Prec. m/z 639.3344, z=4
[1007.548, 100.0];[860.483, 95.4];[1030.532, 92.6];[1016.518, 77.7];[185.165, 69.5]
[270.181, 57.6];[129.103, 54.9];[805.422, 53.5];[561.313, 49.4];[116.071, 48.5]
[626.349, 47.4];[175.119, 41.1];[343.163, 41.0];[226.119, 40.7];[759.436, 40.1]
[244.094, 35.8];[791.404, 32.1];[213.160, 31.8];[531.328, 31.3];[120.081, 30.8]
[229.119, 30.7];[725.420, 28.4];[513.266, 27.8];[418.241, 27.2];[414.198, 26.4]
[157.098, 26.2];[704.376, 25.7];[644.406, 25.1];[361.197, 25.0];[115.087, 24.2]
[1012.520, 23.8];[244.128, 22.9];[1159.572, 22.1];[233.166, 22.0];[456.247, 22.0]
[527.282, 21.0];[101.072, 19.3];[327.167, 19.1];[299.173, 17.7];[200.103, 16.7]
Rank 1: VLDGAVAVLDAQSGVEPQTE[+14.0157]TVWR (40%)
Matched peaks:
[1007.548, 100.0] [?];[860.483, 95.4] [?];[1030.532, 92.6] [y8];[1016.518, 77.7] [?];[185.165, 69.5] [a2]
[270.181, 57.6] [internal VAV];[129.103, 54.9] [?];[805.422, 53.5] [y6];[561.313, 49.4] [y4];[116.071, 48.5] [?]
[626.349, 47.4] [b7];[175.119, 41.1] [y1];[343.163, 41.0] [internal DGAV];[226.119, 40.7] [internal SGV-H2O];[759.436, 40.1] [?]
[244.094, 35.8] [internal DGA];[791.404, 32.1] [?];[213.160, 31.8] [b2];[531.328, 31.3] [?];[120.081, 30.8] [?]
[229.119, 30.7] [?];[725.420, 28.4] [b8];[513.266, 27.8] [?];[418.241, 27.2] [?];[414.198, 26.4] [?]
[157.098, 26.2] [?];[704.376, 25.7] [y5];[644.406, 25.1] [?];[361.197, 25.0] [y2];[115.087, 24.2] [?]
[1012.520, 23.8] [y8-H2O];[244.128, 22.9] [internal SGV];[1159.572, 22.1] [y9];[233.166, 22.0] [?];[456.247, 22.0] [b5]
[527.282, 21.0] [?];[101.072, 19.3] [immonium Q];[327.167, 19.1] [internal PQT];[299.173, 17.7] [internal GAVA];[200.103, 16.7] [?]

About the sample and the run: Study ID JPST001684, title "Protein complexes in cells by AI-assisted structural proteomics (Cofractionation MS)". Organism: Bacillus subtilis subsp. subtilis str. 168. Experimental condition: strain: 168. The peptides result from digestion with trypsin. Note that the instrument was Q Exactive.